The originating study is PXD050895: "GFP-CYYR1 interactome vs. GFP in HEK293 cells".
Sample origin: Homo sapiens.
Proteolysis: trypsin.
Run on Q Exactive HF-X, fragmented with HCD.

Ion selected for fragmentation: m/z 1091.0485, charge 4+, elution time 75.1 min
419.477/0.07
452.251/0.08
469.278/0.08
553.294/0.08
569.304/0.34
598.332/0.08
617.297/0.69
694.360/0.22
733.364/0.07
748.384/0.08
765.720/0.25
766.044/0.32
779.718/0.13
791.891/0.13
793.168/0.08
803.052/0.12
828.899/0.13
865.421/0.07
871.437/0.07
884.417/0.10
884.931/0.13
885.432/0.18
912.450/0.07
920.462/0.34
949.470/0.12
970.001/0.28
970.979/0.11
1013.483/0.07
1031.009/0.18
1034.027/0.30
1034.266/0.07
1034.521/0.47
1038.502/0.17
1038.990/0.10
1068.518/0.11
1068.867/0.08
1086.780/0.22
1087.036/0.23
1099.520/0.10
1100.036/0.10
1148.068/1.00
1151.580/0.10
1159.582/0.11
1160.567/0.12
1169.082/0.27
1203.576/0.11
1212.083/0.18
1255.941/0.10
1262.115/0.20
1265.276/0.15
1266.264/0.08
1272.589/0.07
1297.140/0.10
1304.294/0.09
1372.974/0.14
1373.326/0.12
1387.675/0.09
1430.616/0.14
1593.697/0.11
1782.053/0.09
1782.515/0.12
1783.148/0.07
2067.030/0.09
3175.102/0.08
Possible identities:
#1 VLTHFFEREPPAASWAVQPHYQLPTAFRAEWEPPEAR [0.90]
Mods: none
Calculated monoisotopic mass: 4360.1606 Da
Bond coverage: 18 of 36
Species: Homo sapiens
Precursor neutral mass: 4360.165 Da
Stretches of unproven order: V1-H4, F6-E9, P10-A13, P24-A26, F27-A29, W31-E32, P33-R37
Fragment ions: 569.304 is y5+; 884.417 is y7+; 1013.483 is y8+; 1387.675 is y11+; 828.899 is y14++; 885.432 is y15++; 949.470 is y16++; 1031.009 is y17++; 1099.520 is y18++; 733.364 is y18+++; 1148.068 is y19++; 765.720 is y19+++; 1212.083 is y20++; 1297.140 is y22++; 1304.294 is y33+++; 598.332 is b5+; 1159.582 is b9+; 748.384 is b13++; 791.891 is b14++; 884.931 is b15++; 920.462 is b16++; 970.001 is b17++; 2067.030 is b18+; 1034.027 is b18++; 1203.576 is y20-NH3++; 1086.780 is precursor-NH3++++; 1034.521 is b18++ iso1; 1087.036 is precursor-NH3++++ iso1